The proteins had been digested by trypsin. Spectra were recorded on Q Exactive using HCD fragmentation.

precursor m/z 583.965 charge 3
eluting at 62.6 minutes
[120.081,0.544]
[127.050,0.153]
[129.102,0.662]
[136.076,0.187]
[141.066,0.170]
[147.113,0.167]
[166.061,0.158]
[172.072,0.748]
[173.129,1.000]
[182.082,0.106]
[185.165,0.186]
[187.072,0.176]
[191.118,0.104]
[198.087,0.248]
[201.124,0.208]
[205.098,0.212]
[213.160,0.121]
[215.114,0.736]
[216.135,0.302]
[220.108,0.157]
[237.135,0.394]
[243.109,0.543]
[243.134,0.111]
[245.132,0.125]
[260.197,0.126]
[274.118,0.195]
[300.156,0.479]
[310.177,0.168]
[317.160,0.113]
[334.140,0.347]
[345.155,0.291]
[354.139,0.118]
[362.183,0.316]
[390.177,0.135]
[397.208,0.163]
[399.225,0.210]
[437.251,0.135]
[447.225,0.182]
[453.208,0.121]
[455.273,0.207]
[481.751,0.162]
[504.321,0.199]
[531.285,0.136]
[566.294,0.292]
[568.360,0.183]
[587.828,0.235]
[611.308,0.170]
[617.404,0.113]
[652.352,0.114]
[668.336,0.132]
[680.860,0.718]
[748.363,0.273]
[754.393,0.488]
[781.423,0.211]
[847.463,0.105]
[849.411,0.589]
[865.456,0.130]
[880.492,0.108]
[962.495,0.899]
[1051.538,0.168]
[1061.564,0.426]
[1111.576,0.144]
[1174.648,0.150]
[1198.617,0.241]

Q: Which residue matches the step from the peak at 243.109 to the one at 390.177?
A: The interval measures 147.068 and matches phenylalanine (F), residue mass 147.068.

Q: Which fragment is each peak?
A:
182.082,y1+
310.177,y2+
397.208,y3+
611.308,y5+
748.363,y6+
849.411,y7+
962.495,y8+
481.751,y8++
1061.564,y9+
531.285,y9++
1174.648,y10+
587.828,y10++
652.352,y11++
680.860,y12++
754.393,y13++
172.072,b3+
243.109,b4+
390.177,b5+
668.336,b14-H2O++
215.114,a4+
362.183,a5+
185.165,int(LV-CO)
187.072,int(GE)
205.098,int(FG)
213.160,int(LV)
216.135,int(SK)
243.134,int(EL)
300.156,int(GEL)
334.140,int(FGE)
354.139,int(THD)
399.225,int(GELV)
447.225,int(FGEL)
453.208,int(THDV)
120.081,imm. F
136.076,imm. Y

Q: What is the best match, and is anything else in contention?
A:
1. GGGAFGELVITHDVSKY (prob. 99%)